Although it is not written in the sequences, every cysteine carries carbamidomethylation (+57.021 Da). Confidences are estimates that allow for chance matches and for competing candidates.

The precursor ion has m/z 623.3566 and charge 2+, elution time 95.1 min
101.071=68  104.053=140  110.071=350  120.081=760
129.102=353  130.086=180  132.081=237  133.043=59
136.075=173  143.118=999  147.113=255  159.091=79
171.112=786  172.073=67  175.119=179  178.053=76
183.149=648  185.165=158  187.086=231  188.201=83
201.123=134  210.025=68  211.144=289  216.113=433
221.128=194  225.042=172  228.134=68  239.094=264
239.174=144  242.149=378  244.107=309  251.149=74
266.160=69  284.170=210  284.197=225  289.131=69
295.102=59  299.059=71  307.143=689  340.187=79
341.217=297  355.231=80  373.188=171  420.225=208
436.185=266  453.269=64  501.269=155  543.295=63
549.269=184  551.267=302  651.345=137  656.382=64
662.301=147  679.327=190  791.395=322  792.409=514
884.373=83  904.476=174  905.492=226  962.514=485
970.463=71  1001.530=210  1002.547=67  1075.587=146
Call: AVIGILQMICK, 0.99
Modifications: only the fixed ones
Calculated mass: 1244.6985 Da
Mass error: +0.1 ppm
Explained intensity: 44%
Protein match: DNA-directed RNA polymerase III subunit RPC1 (POLR3A, O14802)
Position in protein: 100-110
Organism: Homo sapiens
Stretches of unproven order: A1-V2
Fragment ions:
m/z 101.07: imm(Q)
m/z 104.05: imm(M)
m/z 129.10: y1-H2O
m/z 130.09: y1-NH3
m/z 133.04: imm(C(cam))
m/z 143.12: a2
m/z 147.11: y1
m/z 171.11: b2
m/z 284.20: b3
m/z 289.13: y2-H2O
m/z 307.14: y2
m/z 341.22: b4
m/z 355.23: ILQ internal
m/z 373.19: LQM internal
m/z 420.23: y3
m/z 551.27: y4
m/z 662.30: y5-NH3
m/z 679.33: y5
m/z 792.41: y6
m/z 905.49: y7
m/z 962.51: y8

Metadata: Source organism: Homo sapiens. Conditions of this sample: material: colon tissue; method: LC-MS/MS, Q Exactive HF. Proteolysis was carried out with trypsin. Which fragmentation method? HCD.